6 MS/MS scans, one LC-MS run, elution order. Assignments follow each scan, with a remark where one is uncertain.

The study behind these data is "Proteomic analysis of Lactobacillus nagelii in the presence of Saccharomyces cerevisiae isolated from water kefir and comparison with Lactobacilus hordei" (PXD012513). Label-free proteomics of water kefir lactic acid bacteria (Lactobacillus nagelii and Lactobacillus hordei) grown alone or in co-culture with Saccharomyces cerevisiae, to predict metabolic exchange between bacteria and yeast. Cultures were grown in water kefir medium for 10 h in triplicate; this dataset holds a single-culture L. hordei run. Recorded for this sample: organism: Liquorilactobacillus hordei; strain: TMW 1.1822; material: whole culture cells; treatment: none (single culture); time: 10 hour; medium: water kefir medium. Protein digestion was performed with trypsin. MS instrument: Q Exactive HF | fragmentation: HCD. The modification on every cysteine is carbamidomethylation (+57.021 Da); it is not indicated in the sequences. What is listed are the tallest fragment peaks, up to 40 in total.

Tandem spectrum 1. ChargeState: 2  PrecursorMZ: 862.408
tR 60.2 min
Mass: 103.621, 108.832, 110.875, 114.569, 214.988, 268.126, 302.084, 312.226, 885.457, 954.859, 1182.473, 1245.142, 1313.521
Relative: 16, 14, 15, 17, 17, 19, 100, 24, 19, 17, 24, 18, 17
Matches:
1. VVLVMHDGENEYYR, probability 60%
Peaks accounted for:
| m/z | ion |
|---|---|
| 312.226 | b3 |
| 1182.473 | y9 |
| 1313.521 | y10 |

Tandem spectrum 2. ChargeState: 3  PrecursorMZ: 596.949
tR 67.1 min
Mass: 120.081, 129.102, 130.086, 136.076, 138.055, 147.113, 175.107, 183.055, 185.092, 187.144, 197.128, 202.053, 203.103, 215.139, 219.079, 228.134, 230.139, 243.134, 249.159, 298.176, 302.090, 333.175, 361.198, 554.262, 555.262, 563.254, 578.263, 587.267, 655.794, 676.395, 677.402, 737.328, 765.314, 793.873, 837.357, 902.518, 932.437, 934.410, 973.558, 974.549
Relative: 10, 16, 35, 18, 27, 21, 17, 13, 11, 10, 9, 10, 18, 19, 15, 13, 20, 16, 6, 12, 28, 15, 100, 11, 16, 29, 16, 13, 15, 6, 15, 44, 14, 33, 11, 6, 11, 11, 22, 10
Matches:
1. TTIYDFEVSREDGEK, probability 90%
From protein: Glutathione peroxidase (BSQ49_01250, A0A3S6QLZ5); Location: 2-16
Peaks accounted for:
| m/z | ion |
|---|---|
| 120.081 | immonium F |
| 129.102 | y1-H2O |
| 130.086 | y1-NH3 |
| 136.076 | immonium Y |
| 147.113 | y1 |
| 175.107 | a2 |
| 185.092 | b2-H2O |
| 203.103 | b2 |
| 298.176 | b3-H2O |
| 333.175 | y3 |
| 655.794 | y11(2+) |
| 737.328 | y12(2+) |
| 793.873 | y13(2+) |

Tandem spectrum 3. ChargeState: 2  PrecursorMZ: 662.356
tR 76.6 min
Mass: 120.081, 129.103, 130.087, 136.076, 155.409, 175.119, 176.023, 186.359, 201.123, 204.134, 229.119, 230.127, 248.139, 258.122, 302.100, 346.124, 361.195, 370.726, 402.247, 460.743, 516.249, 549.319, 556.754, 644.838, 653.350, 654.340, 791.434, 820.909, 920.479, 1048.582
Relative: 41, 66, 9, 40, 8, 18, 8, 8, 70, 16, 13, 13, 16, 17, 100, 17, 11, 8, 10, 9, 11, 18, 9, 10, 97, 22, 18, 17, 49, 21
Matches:
1. QFKEELFNLR, probability 99%
From protein: Large ribosomal subunit protein uL29 (rpmC, A0A3Q8C8K8); Location: 20-29
Peaks accounted for:
| m/z | ion |
|---|---|
| 120.081 | immonium F |
| 175.119 | y1 |
| 248.139 | a2 |
| 258.122 | b2-H2O |
| 402.247 | y3 |
| 460.743 | y7(2+) |
| 516.249 | b4-NH3 |
| 549.319 | y4 |
| 653.350 | precursor-H2O(2+) |
| 791.434 | y6 |
| 920.479 | y7 |
| 1048.582 | y8 |

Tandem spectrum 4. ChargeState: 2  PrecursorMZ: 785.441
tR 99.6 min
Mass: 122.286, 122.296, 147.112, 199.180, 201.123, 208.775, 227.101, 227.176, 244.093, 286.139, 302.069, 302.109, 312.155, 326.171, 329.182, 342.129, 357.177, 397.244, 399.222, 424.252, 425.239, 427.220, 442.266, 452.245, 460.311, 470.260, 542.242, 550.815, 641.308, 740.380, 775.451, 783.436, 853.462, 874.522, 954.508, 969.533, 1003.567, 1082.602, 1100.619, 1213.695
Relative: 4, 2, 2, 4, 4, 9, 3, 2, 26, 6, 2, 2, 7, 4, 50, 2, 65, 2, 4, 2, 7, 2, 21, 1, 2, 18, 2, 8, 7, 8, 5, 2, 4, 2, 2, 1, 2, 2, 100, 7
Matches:
1. AGDIIPEVSEVVLTK, probability 99%
From protein: DNA ligase (ligA, A0A3S6QMN4); Location: 379-393
Peaks accounted for:
| m/z | ion |
|---|---|
| 147.112 | y1 |
| 199.180 | internal II-CO |
| 227.101 | internal PE |
| 227.176 | internal II |
| 244.093 | b3 |
| 286.139 | internal GDI |
| 326.171 | internal PEV |
| 329.182 | a4 |
| 357.177 | b4 |
| 399.222 | internal GDII |
| 442.266 | a5 |
| 452.245 | b5-H2O |
| 460.311 | y4 |
| 470.260 | b5 |
| 542.242 | internal PEVSE |
| 550.815 | y10(2+) |
| 775.451 | y7 |
| 874.522 | y8 |
| 1003.567 | y9 |
| 1082.602 | y10-H2O |
| 1100.619 | y10 |
| 1213.695 | y11 |

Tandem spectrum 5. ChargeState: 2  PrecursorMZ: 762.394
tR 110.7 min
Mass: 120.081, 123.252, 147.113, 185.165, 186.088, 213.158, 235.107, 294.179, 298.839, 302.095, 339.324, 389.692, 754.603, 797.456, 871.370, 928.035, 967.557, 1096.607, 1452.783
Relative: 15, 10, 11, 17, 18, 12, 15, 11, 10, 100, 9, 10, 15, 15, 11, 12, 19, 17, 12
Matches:
1. NANQEGILNYLFK, probability 99%
From protein: DNA topoisomerase 4 subunit A (parC, A0A3S6QUE2); Location: 310-322
Peaks accounted for:
| m/z | ion |
|---|---|
| 120.081 | immonium F |
| 147.113 | y1 |
| 186.088 | b2 |
| 294.179 | y2 |
| 797.456 | y6 |
| 967.557 | y8 |
| 1096.607 | y9 |

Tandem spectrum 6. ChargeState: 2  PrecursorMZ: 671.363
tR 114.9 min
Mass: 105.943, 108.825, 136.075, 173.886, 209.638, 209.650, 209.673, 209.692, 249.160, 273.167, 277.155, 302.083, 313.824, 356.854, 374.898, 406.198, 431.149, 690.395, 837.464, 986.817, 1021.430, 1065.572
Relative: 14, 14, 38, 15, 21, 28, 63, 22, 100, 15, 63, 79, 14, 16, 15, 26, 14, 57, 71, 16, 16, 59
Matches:
1. YIEVFGLFTPR, probability 90%
From protein: NADPH-dependent 7-cyano-7-deazaguanine reductase (queF, A0A3S6QVR3); Location: 121-131
Peaks accounted for:
| m/z | ion |
|---|---|
| 136.075 | immonium Y |
| 249.160 | a2 |
| 277.155 | b2 |
| 406.198 | b3 |
| 690.395 | y6 |
| 837.464 | y7 |
| 1065.572 | y9 |